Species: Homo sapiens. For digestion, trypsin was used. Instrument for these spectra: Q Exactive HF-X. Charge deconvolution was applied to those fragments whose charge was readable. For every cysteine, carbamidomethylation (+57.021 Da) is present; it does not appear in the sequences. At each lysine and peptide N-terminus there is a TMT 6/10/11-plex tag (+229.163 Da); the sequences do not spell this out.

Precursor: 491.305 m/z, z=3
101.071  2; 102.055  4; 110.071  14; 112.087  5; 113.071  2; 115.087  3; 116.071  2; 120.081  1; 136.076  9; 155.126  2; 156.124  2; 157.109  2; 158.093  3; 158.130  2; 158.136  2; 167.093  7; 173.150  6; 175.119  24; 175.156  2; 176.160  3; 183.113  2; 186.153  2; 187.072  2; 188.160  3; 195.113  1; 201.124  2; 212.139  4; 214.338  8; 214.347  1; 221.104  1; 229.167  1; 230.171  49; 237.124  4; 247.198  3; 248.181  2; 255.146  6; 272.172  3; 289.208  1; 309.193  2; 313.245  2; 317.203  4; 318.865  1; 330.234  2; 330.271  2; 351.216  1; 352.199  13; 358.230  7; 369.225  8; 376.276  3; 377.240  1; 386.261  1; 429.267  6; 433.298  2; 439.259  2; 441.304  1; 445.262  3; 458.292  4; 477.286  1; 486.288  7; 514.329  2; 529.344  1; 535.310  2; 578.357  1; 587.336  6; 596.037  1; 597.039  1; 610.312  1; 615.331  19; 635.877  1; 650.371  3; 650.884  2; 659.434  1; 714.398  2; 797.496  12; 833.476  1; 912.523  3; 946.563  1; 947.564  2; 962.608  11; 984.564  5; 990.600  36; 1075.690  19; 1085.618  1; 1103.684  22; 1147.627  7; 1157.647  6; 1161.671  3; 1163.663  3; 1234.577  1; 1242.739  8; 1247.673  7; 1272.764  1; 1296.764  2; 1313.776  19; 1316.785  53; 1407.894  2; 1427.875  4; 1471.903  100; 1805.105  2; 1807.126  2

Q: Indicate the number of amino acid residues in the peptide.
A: The peptide has 9 residues.

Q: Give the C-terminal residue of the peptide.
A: The residue is arginine (R).

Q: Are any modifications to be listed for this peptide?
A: No, none to report.

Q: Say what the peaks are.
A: 175.119 = y1+ +R, 272.172 = y2+ +P, 369.225 = y3+ +P, 514.329 = y7++, 578.357 = y8++ +Q, 317.203 = b1+ +S, 445.262 = b2+ +Q, 990.600 = b5+ +TSK, 1103.684 = b6+ +L, 157.109 = y1-H2O+, 158.093 = y1-NH3+, 255.146 = y2-NH3+, 351.216 = y3-H2O+, 352.199 = y3-NH3+, 615.331 = b4-H2O+, 289.208 = a1+, 962.608 = a5+, 1075.690 = a6+, 1471.903 = prec+, 659.434 = int. TSKL, 101.071 = immonium Q, 112.087 = immonium R-NH3, 230.171 = cleaved tag

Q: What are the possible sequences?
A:
* SQTSKLPPR 0.99

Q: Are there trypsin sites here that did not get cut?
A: The peptide has 1, after K5.

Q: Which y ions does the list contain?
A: y1, y2, y3, y7 and y8.